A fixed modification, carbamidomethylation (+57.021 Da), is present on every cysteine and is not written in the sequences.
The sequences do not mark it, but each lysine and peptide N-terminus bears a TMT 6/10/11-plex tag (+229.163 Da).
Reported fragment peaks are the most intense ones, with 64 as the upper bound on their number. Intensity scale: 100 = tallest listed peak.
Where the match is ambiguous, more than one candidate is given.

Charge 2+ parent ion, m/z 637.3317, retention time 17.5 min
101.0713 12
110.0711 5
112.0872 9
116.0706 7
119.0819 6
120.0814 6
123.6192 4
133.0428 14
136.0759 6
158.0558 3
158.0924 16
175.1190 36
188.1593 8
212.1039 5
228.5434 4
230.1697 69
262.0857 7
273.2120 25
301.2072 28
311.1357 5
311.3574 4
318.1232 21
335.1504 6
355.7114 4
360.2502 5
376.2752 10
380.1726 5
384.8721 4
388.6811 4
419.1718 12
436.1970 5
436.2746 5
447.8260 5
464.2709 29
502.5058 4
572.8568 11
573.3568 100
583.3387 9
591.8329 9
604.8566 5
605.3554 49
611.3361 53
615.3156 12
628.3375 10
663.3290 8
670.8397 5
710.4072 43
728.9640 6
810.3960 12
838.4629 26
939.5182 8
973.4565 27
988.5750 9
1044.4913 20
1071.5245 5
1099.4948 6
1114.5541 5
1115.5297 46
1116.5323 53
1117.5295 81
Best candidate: AYFVQTCR
Match confidence: 0.99
Other candidates: none
Molecular formula: C54[13C]4H89N14[15N]O15S
Monoisotopic mass: 1272.6488 Da
Cleavages seen: 7 of 7
Organism: Gallus gallus
Neutral mass: 1272.649 Da
Peptide ends: one end was not made by the enzyme
Order taken from the database: none
Fragment ions: immonium Q (101.0713); immonium R-NH3 (112.0872); immonium F (120.0814); immonium C(cam) (133.0428); immonium Y (136.0759); y1-NH3 (158.0924); y1 (175.1190); cleaved tag (230.1697); a1 (273.2120); b1 (301.2072); y2-NH3 (318.1232); y2 (335.1504); y3-NH3 (419.1718); y3 (436.1970); a2 (436.2746); b2 (464.2709); a3 (583.3387); b3 (611.3361); y5 (663.3290); b4 (710.4072); y6 (810.3960); b5 (838.4629); b6 (939.5182); y7 (973.4565)

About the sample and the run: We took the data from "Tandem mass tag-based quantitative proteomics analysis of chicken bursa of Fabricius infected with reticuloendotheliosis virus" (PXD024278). Biological source: Gallus gallus. Conditions of this sample: strain: specific-pathogen-free chicken; material: bursa of Fabricius; fraction: 8. Peptides were generated by digestion with trypsin. Run on Q Exactive Plus, fragmented with HCD.